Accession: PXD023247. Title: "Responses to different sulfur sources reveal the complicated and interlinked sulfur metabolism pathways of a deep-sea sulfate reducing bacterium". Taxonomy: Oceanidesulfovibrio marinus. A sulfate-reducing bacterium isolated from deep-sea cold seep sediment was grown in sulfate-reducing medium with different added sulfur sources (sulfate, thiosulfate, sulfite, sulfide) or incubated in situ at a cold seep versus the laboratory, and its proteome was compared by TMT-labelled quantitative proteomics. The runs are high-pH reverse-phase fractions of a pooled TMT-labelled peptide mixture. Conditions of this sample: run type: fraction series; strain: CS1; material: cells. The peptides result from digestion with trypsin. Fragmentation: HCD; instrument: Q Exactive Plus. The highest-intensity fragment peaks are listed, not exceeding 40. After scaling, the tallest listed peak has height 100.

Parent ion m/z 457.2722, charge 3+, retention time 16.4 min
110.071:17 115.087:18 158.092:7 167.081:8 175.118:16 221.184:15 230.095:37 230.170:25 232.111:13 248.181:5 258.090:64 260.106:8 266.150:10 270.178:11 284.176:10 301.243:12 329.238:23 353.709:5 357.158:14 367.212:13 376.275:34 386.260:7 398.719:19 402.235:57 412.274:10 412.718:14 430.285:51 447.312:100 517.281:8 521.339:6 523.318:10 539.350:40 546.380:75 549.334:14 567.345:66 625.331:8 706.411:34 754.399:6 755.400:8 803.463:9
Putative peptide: [+229.1629]-VTHPC[+57.0215]VAK[+229.1629] - almost certain, 99%
Elemental formula: C55[13C]8H106N14[15N]2O15S; Error: -0.4 ppm; Intensity explained: 81%; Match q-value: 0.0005; Species: Oceanidesulfovibrio marinus; Residues whose order the peaks leave open: none
Assigned peaks:
- y2, 447.31
- y3, 546.38
- b3, 567.35
- int. PC[+57.0215], 258.09
- y5++, 402.24
- b2, 430.29
- a3, 539.35
- int. PC[+57.0215]-CO, 230.10
- y4, 706.41
- y1, 376.28
- tag ion, 230.17
- b1, 329.24
- imm H, 110.07
- int. PC[+57.0215]V, 357.16
- b5++, 412.72
- b3-H2O, 549.33
- int. C[+57.0215]V-CO, 232.11
- a1, 301.24
- b2-H2O, 412.27
- b3++, 284.18
- y5, 803.46
- int. C[+57.0215]V, 260.11
- y4++, 353.71